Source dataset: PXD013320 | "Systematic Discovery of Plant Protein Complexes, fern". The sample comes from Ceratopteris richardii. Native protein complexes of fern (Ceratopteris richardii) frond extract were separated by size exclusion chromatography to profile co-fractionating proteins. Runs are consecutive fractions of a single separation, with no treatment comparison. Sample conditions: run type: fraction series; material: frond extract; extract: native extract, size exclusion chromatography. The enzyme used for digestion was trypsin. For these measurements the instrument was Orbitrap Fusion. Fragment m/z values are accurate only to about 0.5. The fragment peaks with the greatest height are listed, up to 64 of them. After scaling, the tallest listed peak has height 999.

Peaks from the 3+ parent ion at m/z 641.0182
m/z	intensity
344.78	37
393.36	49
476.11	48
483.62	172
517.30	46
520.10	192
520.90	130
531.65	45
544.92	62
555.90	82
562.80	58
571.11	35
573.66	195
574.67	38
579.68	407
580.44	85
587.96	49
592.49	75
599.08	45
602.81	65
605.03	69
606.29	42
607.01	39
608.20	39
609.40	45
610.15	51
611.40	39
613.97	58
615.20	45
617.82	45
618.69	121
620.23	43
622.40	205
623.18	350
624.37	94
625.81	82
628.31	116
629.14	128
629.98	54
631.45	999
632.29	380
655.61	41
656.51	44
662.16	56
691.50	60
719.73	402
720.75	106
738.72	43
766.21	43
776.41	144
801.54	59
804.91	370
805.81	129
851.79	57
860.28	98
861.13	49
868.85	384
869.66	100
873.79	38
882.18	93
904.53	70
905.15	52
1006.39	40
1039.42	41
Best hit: LAQGLGAEAAPPSAPDTVKK
Match probability: 90%
Mods: none; Theoretical neutral mass: 1920.0316 Da; Precursor mass error: +0.6 ppm; Intensity explained: 29%; Cleavages seen: 9 of 19; Protein match: Ribosomal protein L19 (KP509_07G087100, A0A8T2UKC4); Protein positions: 181-200; Species: Ceratopteris richardii; Measured neutral mass: 1920.033 Da; Stretches of unproven order: E8-A9, P11-K20
Labelled peaks:
579.68	y18^3+
719.73	y15^2+
868.85	y18^2+
804.91	y17^2+
520.10	y10^2+
776.41	y16^2+
555.90	y11^2+
904.53	y19^2+
691.50	y14^2+
611.40	b7